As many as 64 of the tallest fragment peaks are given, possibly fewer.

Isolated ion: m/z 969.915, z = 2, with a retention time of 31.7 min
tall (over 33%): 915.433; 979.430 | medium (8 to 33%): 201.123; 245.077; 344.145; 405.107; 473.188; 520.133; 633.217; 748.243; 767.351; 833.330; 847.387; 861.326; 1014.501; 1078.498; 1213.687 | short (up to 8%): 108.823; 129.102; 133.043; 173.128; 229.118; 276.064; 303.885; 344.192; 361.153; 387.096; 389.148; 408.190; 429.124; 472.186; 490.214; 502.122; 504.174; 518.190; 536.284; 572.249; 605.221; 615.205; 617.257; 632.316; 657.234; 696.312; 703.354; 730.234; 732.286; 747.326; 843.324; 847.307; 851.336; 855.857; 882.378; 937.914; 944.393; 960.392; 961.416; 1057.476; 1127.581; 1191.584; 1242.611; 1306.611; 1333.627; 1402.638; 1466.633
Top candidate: DIDEC(cam)DIVPDAC(cam)KGGM(ox)K
Conf.: confident, 99%
Molecular formula: C77H127N21O31S3; Explained intensity: 83%; Cleavages seen: 12 of 16; Species: Homo sapiens; Stretches of unproven order: D1-I2, G14-K17
Labelled peaks:
* 408.190 = y4
* 536.284 = y5 +K
* 696.312 = y6 +C(cam)
* 767.351 = y7 +A
* 882.378 = y8 +D
* 979.430 = y9 +P
* 490.214 = y9^2
* 1078.498 = y10 +V
* 1191.584 = y11 +I
* 1306.611 = y12 +D
* 1466.633 = y13 +C(cam)
* 855.857 = y15^2 +DE
* 229.118 = b2 +DI
* 344.145 = b3 +D
* 473.188 = b4 +E
* 633.217 = b5 +C(cam)
* 748.243 = b6 +D
* 861.326 = b7 +I
* 960.392 = b8 +V
* 129.102 = y1-H2O
* 344.192 = y4-CH4SO
* 632.316 = y6-CH4SO
* 703.354 = y7-CH4SO
* 915.433 = y9-CH4SO
* 1014.501 = y10-CH4SO
* 1127.581 = y11-CH4SO
* 1242.611 = y12-CH4SO
* 1402.638 = y13-CH4SO
* 615.205 = b5-H2O
* 730.234 = b6-H2O
* 843.324 = b7-H2O
* 201.123 = a2
* 605.221 = a5
* 833.330 = a7
* 937.914 = precursor-CH4SO^2
* 245.077 = internal DE
* 276.064 = internal C(cam)D
* 387.096 = internal DEC(cam)-H2O
* 389.148 = internal C(cam)DI
* 405.107 = internal DEC(cam)
* 518.190 = internal IDEC(cam)
* 520.133 = internal DEC(cam)D
* 572.249 = internal PDAC(cam)K
* 133.043 = imm C(cam)

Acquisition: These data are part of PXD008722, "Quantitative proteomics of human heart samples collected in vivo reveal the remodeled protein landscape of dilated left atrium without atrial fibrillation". Sample origin: Homo sapiens. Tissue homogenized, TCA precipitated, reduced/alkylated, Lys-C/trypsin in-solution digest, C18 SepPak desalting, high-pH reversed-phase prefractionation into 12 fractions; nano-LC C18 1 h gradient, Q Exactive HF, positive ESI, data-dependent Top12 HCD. Recorded for this sample: material: right atrium biopsy; clinical group: mitral valve regurgitation; fraction: 3. Protein digestion was performed with trypsin. Fragment ions were generated by HCD.